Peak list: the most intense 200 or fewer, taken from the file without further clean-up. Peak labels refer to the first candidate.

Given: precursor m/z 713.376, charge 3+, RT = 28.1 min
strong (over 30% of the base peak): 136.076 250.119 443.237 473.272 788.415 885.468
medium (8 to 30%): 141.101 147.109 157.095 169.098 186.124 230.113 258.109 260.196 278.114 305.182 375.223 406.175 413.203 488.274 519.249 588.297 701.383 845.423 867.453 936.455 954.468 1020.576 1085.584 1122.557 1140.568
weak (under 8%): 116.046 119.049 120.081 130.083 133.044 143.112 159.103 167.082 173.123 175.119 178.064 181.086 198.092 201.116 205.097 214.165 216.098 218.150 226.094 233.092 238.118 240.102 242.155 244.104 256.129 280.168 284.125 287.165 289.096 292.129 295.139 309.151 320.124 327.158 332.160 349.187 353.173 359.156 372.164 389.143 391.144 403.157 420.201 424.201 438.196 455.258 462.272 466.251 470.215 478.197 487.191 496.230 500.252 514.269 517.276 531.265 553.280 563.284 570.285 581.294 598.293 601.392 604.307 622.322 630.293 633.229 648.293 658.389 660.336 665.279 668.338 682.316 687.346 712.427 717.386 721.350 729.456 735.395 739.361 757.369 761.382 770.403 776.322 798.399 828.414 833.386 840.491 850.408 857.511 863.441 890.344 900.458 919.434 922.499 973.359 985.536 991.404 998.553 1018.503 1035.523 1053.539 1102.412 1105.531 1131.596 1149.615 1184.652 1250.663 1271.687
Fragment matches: 218.150 y2+ +AK, 305.182 y3+ +S, 473.272 y5+ +PA, 588.297 y6+ +D, 701.383 y7+ +L, 788.415 y8+ +S, 885.468 y9+ +P, 443.237 y9++, 998.553 y10+ +L, 1085.584 y11+ +S, 1184.652 y12+ +V, 1271.687 y13+ +S, 278.114 b2+ +NY, 406.175 b3+ +Q, 682.316 b5+ +LY, 954.468 b7+ +K(+57.02)S, 1053.539 b8+ +V, 1140.568 b9+ +S, 455.258 y5-H2O+, 570.285 y6-H2O+, 770.403 y8-H2O+, 922.499 y17-NH3++, 389.143 b3-NH3+, 850.408 b6-NH3+, 936.455 b7-H2O+, 1035.523 b8-H2O+, 1122.557 b9-H2O+, 250.119 a2+, 141.101 int PA-CO, 169.098 int PA, 230.113 int ASA, 238.118 int PAS-H2O, 256.129 int PAS, 284.125 int DPA, 292.129 int YQ, 349.187 int YK(+57.02), 413.203 int PSLD, 462.272 int LYK(+57.02), 581.294 int PSLDPA, 136.076 imm. Y
Candidates, best first: {"NYQLYK(+57.02)SVSLPSLDPASAK": 0.90}
Mods: carbamidomethylation on K6; Elemental formula: C96H152N24O31; Theoretical neutral mass: 2137.1055 Da; Explained intensity: 59%; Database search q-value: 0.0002; Measured neutral mass: 2137.106 Da; Order taken from the database: N1-Y2, L4-Y5, P15-A16, A18-K19

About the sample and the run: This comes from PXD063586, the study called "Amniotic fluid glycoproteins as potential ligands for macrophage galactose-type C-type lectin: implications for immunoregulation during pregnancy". The origin of the sample is Homo sapiens. Digestion was done with trypsin. The instrument used was Orbitrap Exploris 480.